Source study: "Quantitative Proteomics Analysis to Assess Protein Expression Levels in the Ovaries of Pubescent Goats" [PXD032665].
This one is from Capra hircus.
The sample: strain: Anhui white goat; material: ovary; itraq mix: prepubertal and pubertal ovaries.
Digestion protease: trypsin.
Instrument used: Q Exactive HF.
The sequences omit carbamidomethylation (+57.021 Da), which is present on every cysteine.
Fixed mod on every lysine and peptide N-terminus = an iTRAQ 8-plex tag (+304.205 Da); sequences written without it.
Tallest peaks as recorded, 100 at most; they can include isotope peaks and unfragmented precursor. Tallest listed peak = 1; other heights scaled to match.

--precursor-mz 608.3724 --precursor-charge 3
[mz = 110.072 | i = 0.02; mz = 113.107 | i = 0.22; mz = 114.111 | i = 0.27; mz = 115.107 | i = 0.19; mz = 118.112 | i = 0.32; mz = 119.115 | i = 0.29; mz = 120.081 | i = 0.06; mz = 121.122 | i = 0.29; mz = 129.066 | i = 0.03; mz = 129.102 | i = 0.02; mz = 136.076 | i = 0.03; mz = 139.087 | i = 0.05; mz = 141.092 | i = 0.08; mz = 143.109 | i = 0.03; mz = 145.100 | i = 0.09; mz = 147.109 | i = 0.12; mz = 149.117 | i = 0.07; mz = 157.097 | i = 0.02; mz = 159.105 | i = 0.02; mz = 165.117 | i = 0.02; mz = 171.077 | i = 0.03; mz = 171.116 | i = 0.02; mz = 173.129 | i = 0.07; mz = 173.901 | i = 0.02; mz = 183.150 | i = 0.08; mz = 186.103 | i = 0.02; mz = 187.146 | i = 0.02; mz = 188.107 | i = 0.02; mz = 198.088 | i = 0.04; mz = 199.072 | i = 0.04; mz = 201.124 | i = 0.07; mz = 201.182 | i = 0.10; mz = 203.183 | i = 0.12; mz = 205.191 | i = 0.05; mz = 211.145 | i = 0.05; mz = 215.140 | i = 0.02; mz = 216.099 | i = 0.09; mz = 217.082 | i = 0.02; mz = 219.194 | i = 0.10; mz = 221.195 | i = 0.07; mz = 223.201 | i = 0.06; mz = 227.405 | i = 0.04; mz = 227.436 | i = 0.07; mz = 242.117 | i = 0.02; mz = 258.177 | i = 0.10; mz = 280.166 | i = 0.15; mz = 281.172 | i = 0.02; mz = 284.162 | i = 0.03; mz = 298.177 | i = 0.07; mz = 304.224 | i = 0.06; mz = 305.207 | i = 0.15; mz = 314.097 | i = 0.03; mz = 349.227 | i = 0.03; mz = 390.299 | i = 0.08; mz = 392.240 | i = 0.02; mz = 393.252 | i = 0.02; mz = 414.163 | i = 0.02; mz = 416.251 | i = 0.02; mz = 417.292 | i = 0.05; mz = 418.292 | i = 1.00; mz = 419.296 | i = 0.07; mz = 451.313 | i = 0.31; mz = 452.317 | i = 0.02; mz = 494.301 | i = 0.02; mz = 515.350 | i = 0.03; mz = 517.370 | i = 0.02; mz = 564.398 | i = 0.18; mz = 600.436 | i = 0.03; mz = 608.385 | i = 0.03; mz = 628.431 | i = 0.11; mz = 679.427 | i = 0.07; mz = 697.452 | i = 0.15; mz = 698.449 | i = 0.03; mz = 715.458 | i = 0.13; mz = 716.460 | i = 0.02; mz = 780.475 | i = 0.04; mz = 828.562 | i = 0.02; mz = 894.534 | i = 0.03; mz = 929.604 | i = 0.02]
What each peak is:
451.31	y1+
564.40	y2+
679.43	y3+
780.48	y4+
894.53	y5+
418.29	b1+
515.35	b2+
628.43	b3+
715.46	b4+
828.56	b5+
929.60	b6+
697.45	b4-H2O+
390.30	a1+
600.44	a3+
173.13	int IS-CO
183.15	int PI-CO
198.09	int TN-H2O
199.07	int TD-H2O
201.12	int IS
211.15	int PI
215.14	int LT
216.10	int TN
217.08	int TD
280.17	int PIS-H2O
298.18	int PIS
113.11	tag reporter
114.11	tag reporter
115.11	tag reporter
118.11	tag reporter
119.12	tag reporter
121.12	tag reporter
419.30	b1+ isotope
452.32	y1+ isotope
698.45	b4-H2O+ isotope
716.46	b4+ isotope
Rank 1: LPISLTNTDLK (confidence 99%)
Elemental formula: C68[13C]14H143N19[15N]2O24 | Theoretical neutral mass: 1822.1025 Da | Precursor mass error: -3.9 ppm | Source protein: Mediator of RNA polymerase II transcription subunit 16 (MED16, A0A8C2S3P7) | Residues: 347-357 | Organism: Capra hircus | Order not shown by the fragments: none